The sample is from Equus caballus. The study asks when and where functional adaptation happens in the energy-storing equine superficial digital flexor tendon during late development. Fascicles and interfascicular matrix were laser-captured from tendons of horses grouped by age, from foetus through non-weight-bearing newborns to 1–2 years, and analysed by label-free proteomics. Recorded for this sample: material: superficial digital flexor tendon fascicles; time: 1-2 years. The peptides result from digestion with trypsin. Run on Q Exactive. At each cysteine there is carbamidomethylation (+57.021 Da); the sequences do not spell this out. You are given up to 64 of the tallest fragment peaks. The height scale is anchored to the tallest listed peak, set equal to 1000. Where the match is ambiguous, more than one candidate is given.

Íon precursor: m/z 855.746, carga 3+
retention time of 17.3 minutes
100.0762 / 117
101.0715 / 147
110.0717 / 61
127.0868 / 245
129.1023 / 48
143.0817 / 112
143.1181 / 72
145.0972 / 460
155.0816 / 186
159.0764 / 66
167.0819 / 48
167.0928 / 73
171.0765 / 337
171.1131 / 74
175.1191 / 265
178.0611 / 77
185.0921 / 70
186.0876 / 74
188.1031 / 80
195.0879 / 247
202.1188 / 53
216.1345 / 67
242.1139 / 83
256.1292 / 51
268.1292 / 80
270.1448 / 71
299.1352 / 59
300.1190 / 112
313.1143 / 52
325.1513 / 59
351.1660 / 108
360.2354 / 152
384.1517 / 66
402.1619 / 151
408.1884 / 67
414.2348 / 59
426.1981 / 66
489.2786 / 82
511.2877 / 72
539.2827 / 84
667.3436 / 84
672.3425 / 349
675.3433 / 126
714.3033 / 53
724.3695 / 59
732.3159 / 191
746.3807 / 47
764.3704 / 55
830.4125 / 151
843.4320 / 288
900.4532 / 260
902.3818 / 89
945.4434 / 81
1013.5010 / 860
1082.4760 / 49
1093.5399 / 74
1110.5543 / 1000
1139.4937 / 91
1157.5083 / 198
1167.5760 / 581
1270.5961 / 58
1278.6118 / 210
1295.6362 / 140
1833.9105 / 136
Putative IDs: not identified
Measured neutral mass: 2564.216 Da